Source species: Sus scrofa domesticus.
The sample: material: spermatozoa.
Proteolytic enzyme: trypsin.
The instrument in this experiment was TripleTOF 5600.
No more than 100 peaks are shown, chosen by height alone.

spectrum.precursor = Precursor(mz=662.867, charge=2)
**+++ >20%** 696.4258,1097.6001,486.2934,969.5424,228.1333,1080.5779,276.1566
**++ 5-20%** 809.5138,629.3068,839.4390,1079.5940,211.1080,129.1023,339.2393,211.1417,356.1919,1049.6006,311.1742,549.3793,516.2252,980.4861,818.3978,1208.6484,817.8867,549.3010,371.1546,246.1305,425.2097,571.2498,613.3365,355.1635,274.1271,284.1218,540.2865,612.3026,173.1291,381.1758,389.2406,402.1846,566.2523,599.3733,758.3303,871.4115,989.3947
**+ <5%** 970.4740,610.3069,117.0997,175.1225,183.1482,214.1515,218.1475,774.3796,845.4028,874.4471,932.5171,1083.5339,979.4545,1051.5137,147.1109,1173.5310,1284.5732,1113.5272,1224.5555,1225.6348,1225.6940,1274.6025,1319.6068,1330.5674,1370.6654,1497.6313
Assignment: VQQC(cam)IPLPIKE (prob. 0.99)
Theoretical neutral mass: 1323.7221 Da
Bond coverage: 9 of 10
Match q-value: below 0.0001
Observed mass: 1323.719 Da
Order not fixed by the main ion series: K10-E11
Peak assignments: 276.1566 is y2 +KE, 389.2406 is y3 +I, 486.2934 is y4 +P, 599.3733 is y5 +L, 696.4258 is y6 +P, 809.5138 is y7 +I, 969.5424 is y8 +C(cam), 1097.6001 is y9 +Q, 549.3010 is y9++, 613.3365 is y10++ +Q, 228.1333 is b2 +VQ, 356.1919 is b3 +Q, 516.2252 is b4 +C(cam), 629.3068 is b5 +I, 839.4390 is b7 +PL, 1049.6006 is b9 +PI, 1079.5940 is y9-H2O, 1080.5779 is y9-NH3, 1208.6484 is y10-NH3, 211.1080 is b2-NH3, 183.1482 is internal IP-CO, 211.1417 is internal IP, 339.2393 is internal PIK, 549.3793 is internal PLPIK